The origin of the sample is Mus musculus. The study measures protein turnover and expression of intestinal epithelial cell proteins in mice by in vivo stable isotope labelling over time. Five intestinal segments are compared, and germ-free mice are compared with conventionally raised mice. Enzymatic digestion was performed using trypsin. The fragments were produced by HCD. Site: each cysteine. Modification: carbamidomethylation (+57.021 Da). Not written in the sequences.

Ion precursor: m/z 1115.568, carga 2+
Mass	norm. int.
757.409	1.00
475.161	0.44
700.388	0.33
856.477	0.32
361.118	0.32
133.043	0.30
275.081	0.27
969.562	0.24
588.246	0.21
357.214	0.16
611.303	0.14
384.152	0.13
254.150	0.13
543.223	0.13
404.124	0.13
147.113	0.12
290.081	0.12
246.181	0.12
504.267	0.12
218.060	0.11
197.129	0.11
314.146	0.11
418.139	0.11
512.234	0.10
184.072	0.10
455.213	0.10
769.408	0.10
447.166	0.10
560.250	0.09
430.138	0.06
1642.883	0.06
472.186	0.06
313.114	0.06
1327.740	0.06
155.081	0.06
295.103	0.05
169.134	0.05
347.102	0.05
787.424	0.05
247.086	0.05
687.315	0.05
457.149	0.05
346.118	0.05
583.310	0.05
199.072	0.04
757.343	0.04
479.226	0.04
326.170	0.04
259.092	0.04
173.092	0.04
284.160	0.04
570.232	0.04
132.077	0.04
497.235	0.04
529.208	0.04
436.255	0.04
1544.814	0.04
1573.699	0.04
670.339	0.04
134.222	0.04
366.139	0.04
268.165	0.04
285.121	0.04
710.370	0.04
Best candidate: GGCEAIVDTGTSLLVGPVEEVK
P(correct): 0.99
Other candidates: none found
Mods: only the fixed ones
Explained intensity: 75%
Cleavages seen: 13 of 21
Precursor neutral mass: 2229.121 Da
Peaks accounted for: 147.113 (y1), 246.181 (y2), 504.267 (y4), 700.388 (y6), 757.409 (y7), 856.477 (y8), 969.562 (y9), 1327.740 (y13), 1642.883 (y16), 275.081 (b3), 404.124 (b4), 475.161 (b5), 588.246 (b6), 687.315 (b7), 357.214 (y3-H2O), 457.149 (b5-H2O), 570.232 (b6-H2O), 247.086 (a3), 447.166 (a5), 560.250 (a6), 155.081 (int(GP)), 169.134 (int(PV-CO)), 197.129 (int(PV)), 218.060 (int(GC)), 254.150 (int(VGP)), 259.092 (int(EE)), 290.081 (int(CE)), 326.170 (int(PVE)), 347.102 (int(GCE)), 361.118 (int(CEA)), 418.139 (int(GCEA)), 455.213 (int(PVEE)), 133.043 (imm(C(cam)))